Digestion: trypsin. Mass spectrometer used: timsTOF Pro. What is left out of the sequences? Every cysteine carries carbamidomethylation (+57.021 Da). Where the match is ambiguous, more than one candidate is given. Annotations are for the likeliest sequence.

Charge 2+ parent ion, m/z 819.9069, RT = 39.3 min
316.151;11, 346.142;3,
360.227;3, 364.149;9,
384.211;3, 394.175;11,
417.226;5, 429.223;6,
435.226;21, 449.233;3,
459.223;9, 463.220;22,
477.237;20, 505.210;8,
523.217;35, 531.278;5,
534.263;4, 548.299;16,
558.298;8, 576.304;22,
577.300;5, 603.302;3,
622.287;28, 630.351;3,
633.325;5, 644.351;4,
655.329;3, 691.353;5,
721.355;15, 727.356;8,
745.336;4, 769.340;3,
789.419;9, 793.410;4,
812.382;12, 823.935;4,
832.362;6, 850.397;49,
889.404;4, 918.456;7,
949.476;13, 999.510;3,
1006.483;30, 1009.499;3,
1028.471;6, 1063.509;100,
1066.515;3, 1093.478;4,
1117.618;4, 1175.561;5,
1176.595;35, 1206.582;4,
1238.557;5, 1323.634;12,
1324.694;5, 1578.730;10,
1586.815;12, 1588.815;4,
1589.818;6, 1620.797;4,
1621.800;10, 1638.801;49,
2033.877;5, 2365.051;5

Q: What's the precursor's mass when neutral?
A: The value is 1637.799 Da, the product of (m/z − 1.00728) and 2.

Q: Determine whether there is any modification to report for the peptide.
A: Modifications to report: none.

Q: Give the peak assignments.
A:
| m/z | ion |
|---|---|
| 394.175 | y3 +CSK |
| 523.217 | y4 +E |
| 622.287 | y5 +V |
| 721.355 | y6 +V |
| 850.397 | y7 +E |
| 949.476 | y8 +V |
| 1006.483 | y9 +G |
| 1063.509 | y10 +G |
| 1176.595 | y11 +L |
| 316.151 | b3 +VSE |
| 463.220 | b4 +F |
| 576.304 | b5 +L |
| 633.325 | b6 +G |
| 789.419 | b8 +GV |
| 918.456 | b9 +E |
| 505.210 | y4-H2O |
| 558.298 | b5-H2O |
| 999.510 | b10-H2O |
| 435.226 | a4 |
| 1638.801 | parent |
| 346.142 | internal SEF-H2O |
| 364.149 | internal SEF |
| 477.237 | internal SEFL |

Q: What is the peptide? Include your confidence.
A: {"VSEFLGGVEVVECSK": 0.99}

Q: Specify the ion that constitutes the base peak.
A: At m/z 1063.509 the ion is y10, which denotes the last 10 residues (GGVEVVECSK), charge 1+.

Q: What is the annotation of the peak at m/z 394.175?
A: m/z 394.175 is y3: the last 3 residues (CSK), charge 1+.